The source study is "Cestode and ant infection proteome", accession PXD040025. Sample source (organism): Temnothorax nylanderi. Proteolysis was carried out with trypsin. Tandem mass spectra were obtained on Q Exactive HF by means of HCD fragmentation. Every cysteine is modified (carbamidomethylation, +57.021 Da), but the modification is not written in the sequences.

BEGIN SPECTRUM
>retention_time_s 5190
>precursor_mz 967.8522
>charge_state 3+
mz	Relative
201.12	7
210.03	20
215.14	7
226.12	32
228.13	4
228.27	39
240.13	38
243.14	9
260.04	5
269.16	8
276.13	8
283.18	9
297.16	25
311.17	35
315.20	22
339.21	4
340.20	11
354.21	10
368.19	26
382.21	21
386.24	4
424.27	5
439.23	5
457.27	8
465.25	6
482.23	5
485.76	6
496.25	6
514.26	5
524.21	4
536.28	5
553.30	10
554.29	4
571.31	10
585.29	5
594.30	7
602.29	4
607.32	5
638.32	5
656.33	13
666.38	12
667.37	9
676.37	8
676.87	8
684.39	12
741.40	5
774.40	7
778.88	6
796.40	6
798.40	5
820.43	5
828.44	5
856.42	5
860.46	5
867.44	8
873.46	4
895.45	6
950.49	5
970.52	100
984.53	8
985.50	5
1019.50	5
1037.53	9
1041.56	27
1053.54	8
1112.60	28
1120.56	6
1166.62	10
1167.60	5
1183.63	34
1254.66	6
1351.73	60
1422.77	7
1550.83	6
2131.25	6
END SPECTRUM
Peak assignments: 315.20 is y(3) +PAK | 386.24 is y(4) +A | 774.40 is y(8) | 873.46 is y(9) +V | 970.52 is y(10) +P | 485.76 is y(10) 2+ | 1254.66 is y(14) | 676.37 is y(15) 2+ +P | 1422.77 is y(16) +A | 1037.53 is y(25) 2+ | 243.14 is b(2) +EL | 457.27 is b(4) +IT | 571.31 is b(5) +N | 684.39 is b(6) +I | 741.40 is b(7) +G | 828.44 is b(8) +S | 984.53 is b(10) +GV | 1041.56 is b(11) +G | 1112.60 is b(12) +A | 1183.63 is b(13) +A | 1351.73 is b(15) +PA | 1550.83 is b(18) +GAA | 201.12 is y(2)-NH3 | 950.49 is y(23)-H2O 2+ | 553.30 is b(5)-H2O | 554.29 is b(5)-NH3 | 666.38 is b(6)-H2O | 667.37 is b(6)-NH3 | 1166.62 is b(13)-NH3 | 215.14 is a(2) | 226.12 is internal PAG | 228.13 is internal NI | 240.13 is internal AAP | 297.16 is internal GAAP | 311.17 is internal AAPA | 368.19 is internal PAGAA | 382.21 is internal PAAAA | 465.25 is internal PAGAAP | 514.26 is internal PVSTE | 585.29 is internal PVSTEA | 676.87 is y(15) 2+ isotope
Peptide matches:
- ELITNIGSGVGAAPAGAAPAAAAPVSTEAAPAK [0.99]
Modifications: none
Elemental formula: C126H209N35O43
Calculated monoisotopic mass: 2900.5244 Da
Bonds covered: 19 of 32
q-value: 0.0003
Measured neutral mass: 2900.535 Da